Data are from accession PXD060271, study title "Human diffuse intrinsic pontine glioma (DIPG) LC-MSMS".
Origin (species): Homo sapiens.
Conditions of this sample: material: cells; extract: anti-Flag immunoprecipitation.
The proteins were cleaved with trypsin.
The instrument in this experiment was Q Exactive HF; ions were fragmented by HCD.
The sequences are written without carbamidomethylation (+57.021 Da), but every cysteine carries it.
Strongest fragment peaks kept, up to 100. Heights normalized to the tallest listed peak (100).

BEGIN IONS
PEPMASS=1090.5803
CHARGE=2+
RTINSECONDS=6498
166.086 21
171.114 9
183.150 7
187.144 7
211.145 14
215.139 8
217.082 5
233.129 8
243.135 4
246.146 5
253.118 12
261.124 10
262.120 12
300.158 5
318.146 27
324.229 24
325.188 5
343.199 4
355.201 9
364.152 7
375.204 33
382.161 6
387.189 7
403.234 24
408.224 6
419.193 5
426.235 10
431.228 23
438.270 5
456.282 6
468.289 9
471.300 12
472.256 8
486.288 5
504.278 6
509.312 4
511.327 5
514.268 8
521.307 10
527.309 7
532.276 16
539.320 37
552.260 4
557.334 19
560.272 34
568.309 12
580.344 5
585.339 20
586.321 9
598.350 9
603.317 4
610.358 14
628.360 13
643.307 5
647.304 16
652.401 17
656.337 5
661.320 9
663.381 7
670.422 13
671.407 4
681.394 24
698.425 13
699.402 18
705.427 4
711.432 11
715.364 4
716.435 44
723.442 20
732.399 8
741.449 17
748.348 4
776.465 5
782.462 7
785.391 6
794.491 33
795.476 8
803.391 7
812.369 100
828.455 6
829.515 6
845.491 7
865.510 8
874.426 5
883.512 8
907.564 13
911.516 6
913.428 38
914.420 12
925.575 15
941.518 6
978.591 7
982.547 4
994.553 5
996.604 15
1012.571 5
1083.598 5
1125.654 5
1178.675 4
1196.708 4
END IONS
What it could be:
1. TISALAIAALAEAATPYGIESF (confident)
Modified residues: none
Error: +2.2 ppm
Explained intensity: 48%
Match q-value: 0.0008
From protein: Splicing factor 3B subunit 1 (SF3B1, O75533)
Position in protein: 703-724
Organism: Homo sapiens
Measured neutral mass: 2179.146 Da
Stretches of unproven order: T1-I2, S3-L5, A9-L10, P16-Y17, G18-I19
Fragment ions: y1 (166.09); a2 (187.14); b2 (215.14); y2 (253.12); internal GIE (300.16); internal PYG (318.15); internal SALA (343.20); b4-H2O (355.20); y3-H2O (364.15); y3 (382.16); internal GIES (387.19); internal TPYG (419.19); internal PYGI (431.23); b5-H2O (468.29); b5 (486.29); b6-H2O (539.32); y5 (552.26); b6 (557.33); internal PYGIE (560.27); internal PYGIES (647.30); b7-H2O (652.40); b7 (670.42); b8-H2O (723.44); b8 (741.45); b9-H2O (794.49); y7 (812.37); b10-H2O (907.56); y8 (913.43); b10 (925.58); b11-H2O (978.59); b11 (996.60); b12 (1125.65); b13-H2O (1178.68); b13 (1196.71)